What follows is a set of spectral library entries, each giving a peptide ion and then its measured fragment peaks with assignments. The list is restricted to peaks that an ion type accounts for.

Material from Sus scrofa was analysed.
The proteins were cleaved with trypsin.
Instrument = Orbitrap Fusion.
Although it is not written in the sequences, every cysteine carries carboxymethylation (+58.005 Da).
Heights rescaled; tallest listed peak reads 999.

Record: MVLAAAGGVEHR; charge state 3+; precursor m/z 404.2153
m=115.087 i=149 (internal-AA-CO)
m=143.082 i=131 (internal-AA)
m=157.134 i=310 (internal-LA-CO)
m=175.119 i=451 (y_1)
m=185.129 i=334 (internal-LA)
m=185.165 i=147 (internal-VL-CO)
m=186.089 i=34 (internal-AGG)
m=203.122 i=999 (a_2)
m=213.160 i=79 (internal-VL)
m=214.119 i=34 (internal-AAA)
m=231.117 i=216 (b_2)
m=256.166 i=154 (internal-LAA)
m=284.198 i=43 (internal-VLA)
m=295.153 i=40 (y_2-NH3)
m=299.163 i=53 (y_5++)
m=312.179 i=357 (y_2)
m=327.671 i=193 (y_6++)
m=363.190 i=195 (y_7++)
m=398.709 i=76 (y_8++)
m=434.228 i=51 (y_9++)
m=441.223 i=233 (y_3)
m=540.293 i=83 (y_4)
m=597.314 i=200 (y_5)
m=637.309 i=63 (y_6-NH3)
m=654.336 i=844 (y_6)
m=708.352 i=39 (y_7-NH3)
m=725.373 i=581 (y_7)
m=779.388 i=33 (y_8-NH3)
m=796.411 i=495 (y_8)
m=867.447 i=283 (y_9)
Posterior probability: 0.99